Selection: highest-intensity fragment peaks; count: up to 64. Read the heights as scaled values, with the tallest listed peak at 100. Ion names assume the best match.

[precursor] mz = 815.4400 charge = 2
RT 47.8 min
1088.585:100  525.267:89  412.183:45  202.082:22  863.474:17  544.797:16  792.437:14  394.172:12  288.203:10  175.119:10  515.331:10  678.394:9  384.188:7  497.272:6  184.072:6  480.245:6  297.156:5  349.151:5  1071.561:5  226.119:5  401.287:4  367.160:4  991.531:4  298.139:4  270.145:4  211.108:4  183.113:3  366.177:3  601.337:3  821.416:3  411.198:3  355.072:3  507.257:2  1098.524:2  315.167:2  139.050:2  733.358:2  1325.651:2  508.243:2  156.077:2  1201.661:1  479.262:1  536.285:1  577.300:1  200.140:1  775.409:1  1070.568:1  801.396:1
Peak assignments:
y(1)	175.12
internal-SN-H2O	184.07
a(2)	200.14
internal-SN	202.08
b(2)-NH3	211.11
internal-PQ	226.12
y(2)	288.20
b(3)-H2O	297.16
b(3)-NH3	298.14
b(3)	315.17
internal-ANY	349.15
y(3)	401.29
b(4)-H2O	411.20
b(4)-NH3	412.18
y(4)	515.33
b(5)-NH3	525.27
y(9)-NH3++	536.29
y(9)++	544.80
y(10)++	601.34
y(5)	678.39
y(6)-NH3	775.41
y(6)	792.44
b(8)-NH3	821.42
y(7)	863.47
y(8)	991.53
y(9)-NH3	1071.56
y(9)	1088.59
b(10)-NH3	1098.52
y(10)	1201.66
b(12)-NH3	1325.65
Ranking:
* QVSNLPQANYNLLR: 0.99
PTMs: none; Formula: C71H116N22O22; Monoisotopic mass: 1628.8635 Da; Mass error: +1.2 ppm; Intensity explained: 86%; Taxon: Homo sapiens; Residues the ladder does not order: Q1-S3

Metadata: The sample was obtained from Homo sapiens. Digestion enzyme: trypsin. These are HCD spectra.